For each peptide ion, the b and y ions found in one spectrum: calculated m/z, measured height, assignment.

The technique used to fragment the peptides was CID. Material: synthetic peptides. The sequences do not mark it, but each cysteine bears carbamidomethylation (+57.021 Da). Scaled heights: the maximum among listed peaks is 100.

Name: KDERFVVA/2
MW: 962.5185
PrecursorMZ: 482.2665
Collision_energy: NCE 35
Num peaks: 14
189.123 7 y2
244.129 4 b2
373.172 3 b3
388.208 23 b6++
418.219 1 y7++
435.260 2 y4
437.743 100 b7++
529.273 2 b4
591.361 3 y5
676.341 2 b5
720.404 13 y6
775.410 14 b6
835.431 26 y7
874.478 2 b7

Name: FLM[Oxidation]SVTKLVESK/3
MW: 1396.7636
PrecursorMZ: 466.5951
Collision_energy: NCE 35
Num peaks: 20
234.145 30 y2
261.160 13 b2
288.174 2 y5++
352.221 2 y6++
363.187 3 y3
408.195 4 b3
412.223 2 b7++
452.279 4 y8++
495.795 14 y9++
518.299 4 b9++
569.313 100 y10++
575.340 9 y5
582.820 4 b10++
594.296 8 b5
626.336 45 b11++
695.343 2 b6
703.435 2 y6
804.483 2 y7
823.438 2 b7
936.522 2 b8

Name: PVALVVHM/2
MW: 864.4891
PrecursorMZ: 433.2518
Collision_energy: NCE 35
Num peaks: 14
150.058 1 y1
197.128 29 b2
268.166 13 b3
287.117 11 y2
358.726 42 b7++
381.250 9 b4
386.186 10 y3
480.318 7 b5
485.254 14 y4
579.386 9 b6
598.338 16 y5
669.375 100 y6
716.445 3 b7
768.444 8 y7

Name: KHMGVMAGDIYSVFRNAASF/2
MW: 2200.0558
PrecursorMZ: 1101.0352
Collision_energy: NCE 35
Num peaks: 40
397.202 5 b3
509.235 1 y5
553.292 6 b5
602.286 2 b11++
637.830 1 y11++
645.802 3 b12++
665.337 6 y6
684.332 7 b6
695.336 2 b13++
723.854 3 y13++
755.369 8 b7
759.373 2 y14++
812.405 14 y7
824.893 2 y15++
846.921 5 b15++
874.427 3 y16++
902.938 2 y17++
903.943 3 b16++
911.473 10 y8
927.418 21 b9
939.461 13 b17++
968.458 2 y18++
974.980 31 b18++
998.505 13 y9
1018.496 27 b19++
1036.988 100 y19++
1040.502 8 b10
1161.569 13 y10
1203.565 6 b11
1274.653 33 y11
1290.597 2 b12
1389.665 11 b13
1446.701 23 y13
1517.738 18 y14
1536.734 4 b14
1648.779 22 y15
1692.835 2 b15
1747.847 3 y16
1804.869 17 y17
1935.909 15 y18

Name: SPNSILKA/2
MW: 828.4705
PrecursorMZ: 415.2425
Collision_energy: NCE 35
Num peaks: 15
185.092 27 b2
218.150 34 y2
299.135 5 b3
323.200 12 y6++
331.234 31 y3
370.719 54 b7++
371.727 100 y7++
386.167 14 b4
444.318 23 y4
499.251 21 b5
531.350 33 y5
612.335 75 b6
645.393 51 y6
740.430 12 b7
742.446 3 y7

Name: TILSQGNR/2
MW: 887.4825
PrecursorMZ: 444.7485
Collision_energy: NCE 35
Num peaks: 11
215.139 41 b2
289.162 2 y2
328.223 16 b3
337.683 18 y6++
346.183 11 y3
394.225 1 y7++
415.255 4 b4
474.242 7 y4
543.314 4 b5
561.274 31 y5
674.358 100 y6

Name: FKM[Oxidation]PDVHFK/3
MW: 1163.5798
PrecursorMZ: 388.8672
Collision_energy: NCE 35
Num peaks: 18
147.113 2 y1
216.124 9 y3++
265.658 100 y4++
276.171 14 b2
294.181 12 y2
318.147 14 b5++
367.681 67 b6++
371.698 14 y6++
423.206 5 b3
431.240 15 y3
436.210 18 b7++
445.215 22 y7++
509.744 20 b8++
530.309 9 y4
635.286 30 b5
645.336 3 y5
734.354 1 b6
742.388 4 y6

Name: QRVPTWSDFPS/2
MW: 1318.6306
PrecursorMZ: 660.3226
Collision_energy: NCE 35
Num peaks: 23
203.103 41 y2
285.167 9 b2
350.171 27 y3
384.235 20 b3
384.711 5 b6++
428.227 12 b7++
465.198 4 y4
481.288 2 b4
485.741 11 b8++
552.230 21 y5
559.275 43 b9++
582.336 9 b5
596.293 2 y10++
607.801 30 b10++
738.309 9 y6
768.415 16 b6
839.357 5 y7
855.447 11 b7
936.410 25 y8
970.474 27 b8
1035.478 5 y9
1117.542 100 b9
1191.579 5 y10

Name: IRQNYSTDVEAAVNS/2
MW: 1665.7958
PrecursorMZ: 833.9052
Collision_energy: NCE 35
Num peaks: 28
270.192 1 b2
319.161 4 y3
390.198 4 y4
398.251 2 b3
461.235 4 y5
512.294 3 b4
539.270 3 b9++
590.278 9 y6
603.791 4 b10++
639.310 18 b11++
674.828 45 b12++
675.357 29 b5
689.346 5 y7
724.362 64 b13++
762.389 6 b6
777.363 9 y14++
781.384 100 b14++
804.373 2 y8
863.437 6 b7
905.421 1 y9
978.464 7 b8
992.453 3 y10
1077.532 27 b9
1155.516 1 y11
1206.575 19 b10
1277.612 19 b11
1348.649 28 b12
1447.718 20 b13

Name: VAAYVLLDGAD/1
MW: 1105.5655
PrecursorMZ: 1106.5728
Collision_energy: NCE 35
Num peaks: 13
377.130 1 y4
405.213 2 b4
490.214 2 y5
504.282 2 b5
603.298 9 y6
617.366 17 b6
702.367 5 y7
730.450 25 b7
845.477 24 b8
865.430 2 y8
902.498 21 b9
936.467 1 y9
973.535 100 b10

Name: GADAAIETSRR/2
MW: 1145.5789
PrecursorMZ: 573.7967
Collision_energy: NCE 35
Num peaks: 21
175.119 5 y1
244.093 5 b3
315.130 4 b4
324.675 1 y5++
381.217 4 y6++
386.167 7 b5
416.735 4 y7++
418.252 1 y3
452.254 100 y8++
486.741 1 b10++
499.251 6 b6
509.767 10 y9++
519.300 10 y4
545.286 3 y10++
628.294 2 b7
648.342 5 y5
729.341 3 b8
761.426 3 y6
816.373 3 b9
832.464 1 y7
972.474 11 b10